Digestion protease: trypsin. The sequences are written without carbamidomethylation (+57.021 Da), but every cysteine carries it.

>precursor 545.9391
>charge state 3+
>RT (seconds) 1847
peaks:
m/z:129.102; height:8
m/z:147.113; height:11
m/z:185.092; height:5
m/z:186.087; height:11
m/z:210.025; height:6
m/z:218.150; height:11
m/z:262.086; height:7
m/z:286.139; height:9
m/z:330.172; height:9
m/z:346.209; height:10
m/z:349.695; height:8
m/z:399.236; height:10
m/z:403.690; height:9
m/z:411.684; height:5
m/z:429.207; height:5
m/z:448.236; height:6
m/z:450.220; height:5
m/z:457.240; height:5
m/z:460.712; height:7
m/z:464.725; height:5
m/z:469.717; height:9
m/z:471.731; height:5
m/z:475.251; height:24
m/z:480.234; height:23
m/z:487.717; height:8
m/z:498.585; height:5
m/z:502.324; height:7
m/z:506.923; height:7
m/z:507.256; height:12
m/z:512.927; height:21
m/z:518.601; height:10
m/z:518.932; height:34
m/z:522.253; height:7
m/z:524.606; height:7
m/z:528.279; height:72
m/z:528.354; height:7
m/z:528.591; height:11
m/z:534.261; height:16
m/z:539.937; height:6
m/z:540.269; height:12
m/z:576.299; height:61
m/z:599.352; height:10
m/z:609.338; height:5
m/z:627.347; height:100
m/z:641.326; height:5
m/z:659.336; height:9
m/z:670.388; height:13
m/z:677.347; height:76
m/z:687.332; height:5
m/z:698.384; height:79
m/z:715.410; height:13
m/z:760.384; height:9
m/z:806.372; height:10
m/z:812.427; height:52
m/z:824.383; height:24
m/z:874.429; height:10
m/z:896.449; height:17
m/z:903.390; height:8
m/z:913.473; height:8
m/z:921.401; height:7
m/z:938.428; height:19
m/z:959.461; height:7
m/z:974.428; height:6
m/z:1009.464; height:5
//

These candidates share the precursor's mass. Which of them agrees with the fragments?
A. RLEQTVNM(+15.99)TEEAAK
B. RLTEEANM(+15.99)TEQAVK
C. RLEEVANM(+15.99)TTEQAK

C, which is RLEEVANM(+15.99)TTEQAK.

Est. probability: 99%
Fragment annotation: 147.113 y1; 218.150 y2; 346.209 y3; 475.251 y4; 576.299 y5; 677.347 y6; 824.383 y7; 938.428 y8; 469.717 y8^2; 1009.464 y9; 399.236 b3; 528.279 b4; 627.347 b5; 698.384 b6; 349.695 b6^2; 812.427 b7; 959.461 b8; 480.234 b8^2; 129.102 y1-18; 457.240 y4-18; 659.336 y6-18; 330.172 y6-18^2; 760.384 y7-64; 806.372 y7-18; 403.690 y7-18^2; 874.429 y8-64; 921.401 y8-17; 460.712 y8-18^2; 609.338 b5-18; 599.352 a5; 670.388 a6; 524.606 parent-64^3; 539.937 parent-18^3; 540.269 parent-17^3; 186.087 int(AN); 262.086 int(NM(+15.99))